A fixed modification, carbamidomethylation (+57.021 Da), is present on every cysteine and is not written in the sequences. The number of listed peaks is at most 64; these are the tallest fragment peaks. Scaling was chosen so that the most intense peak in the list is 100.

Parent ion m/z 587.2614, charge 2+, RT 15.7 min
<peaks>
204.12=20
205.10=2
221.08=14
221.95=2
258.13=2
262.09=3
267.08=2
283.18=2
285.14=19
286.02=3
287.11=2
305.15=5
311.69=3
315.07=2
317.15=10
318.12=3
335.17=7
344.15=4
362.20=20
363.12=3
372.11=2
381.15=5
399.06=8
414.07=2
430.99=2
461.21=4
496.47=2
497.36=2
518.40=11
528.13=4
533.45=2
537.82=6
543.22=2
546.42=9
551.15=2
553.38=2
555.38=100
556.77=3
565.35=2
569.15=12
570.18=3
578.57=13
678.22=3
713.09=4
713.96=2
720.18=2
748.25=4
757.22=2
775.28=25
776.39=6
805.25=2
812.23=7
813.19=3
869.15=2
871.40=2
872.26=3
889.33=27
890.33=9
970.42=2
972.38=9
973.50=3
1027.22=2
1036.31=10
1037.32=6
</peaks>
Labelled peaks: 204.12 [y2], 305.15 [y3], 362.20 [y4], 461.21 [y5], 518.40 [y6], 678.22 [y7], 775.28 [y8], 889.33 [y9], 1036.31 [y10], 285.14 [b2], 399.06 [b3], 713.09 [b6], 812.23 [b7], 869.15 [b8], 970.42 [b9], 344.15 [y4-H2O], 757.22 [y8-H2O], 872.26 [y9-NH3], 381.15 [b3-H2O], 363.12 [y4 isotope], 713.96 [b6 isotope], 776.39 [y8 isotope], 813.19 [b7 isotope], 890.33 [y9 isotope], 1037.32 [y10 isotope]
Peptide candidates:
1. HM[+15.9949]NPCGVGTGK	99%
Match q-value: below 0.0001; Species: Bacillus subtilis

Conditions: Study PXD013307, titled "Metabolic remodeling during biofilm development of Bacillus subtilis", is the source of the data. The specimen is from Bacillus subtilis subsp. subtilis NCIB 3610 = ATCC 6051 = DSM 10. The sample: strain: NCIB 3610; material: pellicle biofilm cells; time: 28 h. The sample was digested using trypsin. The experiment used HCD for fragmentation. MS2 resolution: low (0.5 m/z tolerance).